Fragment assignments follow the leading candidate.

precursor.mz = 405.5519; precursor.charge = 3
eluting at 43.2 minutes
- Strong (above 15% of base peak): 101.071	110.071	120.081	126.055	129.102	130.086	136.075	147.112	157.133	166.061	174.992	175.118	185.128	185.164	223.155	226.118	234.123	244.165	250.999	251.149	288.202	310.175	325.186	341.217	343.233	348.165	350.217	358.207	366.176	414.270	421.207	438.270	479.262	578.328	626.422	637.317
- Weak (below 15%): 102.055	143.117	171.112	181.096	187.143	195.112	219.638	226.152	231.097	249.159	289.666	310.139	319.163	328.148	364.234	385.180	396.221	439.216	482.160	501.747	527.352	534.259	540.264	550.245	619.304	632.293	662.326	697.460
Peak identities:
147.11 → y(1)
310.18 → y(2)
439.22 → y(3)
540.26 → y(4)
637.32 → y(5)
319.16 → y(5)++
501.75 → y(8)++
350.22 → b(3)
578.33 → b(5)
289.67 → b(5)++
129.10 → y(1)-H2O
130.09 → y(1)-NH3
421.21 → y(3)-H2O
619.30 → y(5)-H2O
185.16 → a(2)
310.14 → internal-PTE-H2O
328.15 → internal-PTE
364.23 → internal-LHI
366.18 → internal-HID
479.26 → internal-LHID
102.06 → imm E
110.07 → imm H
136.08 → imm Y
Ranked matches:
* VLHIDPTEYK [99%]
PTMs: none
Molecular formula: C56H87N13O17
Monoisotopic mass: 1213.6343 Da
Matched intensity: 40%
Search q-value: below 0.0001
Source protein: Coatomer subunit alpha (alphaCOP, O77285)
Location: 588-597
Measured neutral mass: 1213.634 Da

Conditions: Derived from Drosophila melanogaster. Protease for the digest: trypsin. Acquisition: HCD on Q Exactive.